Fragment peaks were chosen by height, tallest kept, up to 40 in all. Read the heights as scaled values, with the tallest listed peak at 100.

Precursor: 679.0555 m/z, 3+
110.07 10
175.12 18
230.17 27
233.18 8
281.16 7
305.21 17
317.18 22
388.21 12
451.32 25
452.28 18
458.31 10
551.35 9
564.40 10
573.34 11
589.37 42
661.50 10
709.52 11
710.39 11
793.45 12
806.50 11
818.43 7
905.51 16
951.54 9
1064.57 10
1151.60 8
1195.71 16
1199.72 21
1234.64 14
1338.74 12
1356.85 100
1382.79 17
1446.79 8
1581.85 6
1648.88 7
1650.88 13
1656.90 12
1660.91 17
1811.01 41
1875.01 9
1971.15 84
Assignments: y(1) (175.12), intact tag (305.21), y(5) (589.37), a(1) (709.52), y(7) (818.43), y(9) (1064.57), y(10) (1151.60), y(11)-CH4SO (1234.64), b(7)-CH4SO (1382.79), b(7) (1446.79), b(9) (1660.91)
Top candidate: [TMTpro]-K[TMTpro]M[Oxidation]SFVNDLTVTR
Conf.: confident
Elemental formula: C77[13C]14H153N19[15N]4O26S | Precursor error: +0.9 ppm | Backbone bonds with an ion: 6 of 11 | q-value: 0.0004 | Neutral mass: 2034.145 Da

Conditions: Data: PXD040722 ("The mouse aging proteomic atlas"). This one is from Mus musculus. Conditions of this sample: strain: C57BL/6J; genotype: wild type; mixed in run: ages 6, 15, 24 and 30 months. The protease here was trypsin. Acquisition was done on Orbitrap Fusion Lumos.